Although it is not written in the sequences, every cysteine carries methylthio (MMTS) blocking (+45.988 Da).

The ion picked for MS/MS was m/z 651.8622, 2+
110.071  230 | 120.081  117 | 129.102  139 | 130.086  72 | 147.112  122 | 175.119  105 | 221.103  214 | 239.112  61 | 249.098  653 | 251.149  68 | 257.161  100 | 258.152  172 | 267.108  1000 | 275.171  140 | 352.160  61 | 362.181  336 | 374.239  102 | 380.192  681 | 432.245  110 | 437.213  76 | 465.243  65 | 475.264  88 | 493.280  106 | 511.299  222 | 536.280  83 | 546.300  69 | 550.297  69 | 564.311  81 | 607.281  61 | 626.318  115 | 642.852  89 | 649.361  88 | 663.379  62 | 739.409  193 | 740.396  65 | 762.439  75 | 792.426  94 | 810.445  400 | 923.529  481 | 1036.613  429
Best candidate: EHLLAIDHVQK
Confidence: 0.99
Molecular formula: C58H95N17O17 | Calculated monoisotopic mass: 1301.7092 Da | Error: +0.5 ppm | Bonds covered: 8 of 10 | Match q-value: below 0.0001 | Neutral mass: 1301.710 Da
Interpreted peaks: [(110.071, "immonium H"), (129.102, "y1-H2O"), (130.086, "y1-NH3"), (147.112, "y1"), (239.112, "a2"), (249.098, "b2-H2O"), (251.149, "internal HL"), (257.161, "y2-H2O"), (267.108, "b2"), (275.171, "y2"), (352.160, "internal DHV"), (362.181, "b3-H2O"), (374.239, "y3"), (380.192, "b3"), (437.213, "internal AIDH"), (465.243, "b8++"), (475.264, "b4-H2O"), (493.280, "b4"), (511.299, "y4"), (546.300, "b5-H2O"), (564.311, "b5"), (642.852, "prec-H2O++"), (739.409, "y6"), (792.426, "b7"), (810.445, "y7"), (923.529, "y8"), (1036.613, "y9")]

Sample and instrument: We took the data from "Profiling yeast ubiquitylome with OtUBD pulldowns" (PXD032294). Sampled organism(s): Saccharomyces cerevisiae. Sample conditions: material: whole cell lysate, affinity pulldown eluate; medium: YPD; time: mid-exponential phase. The proteins had been digested by trypsin. Tandem mass spectra were obtained on Q Exactive.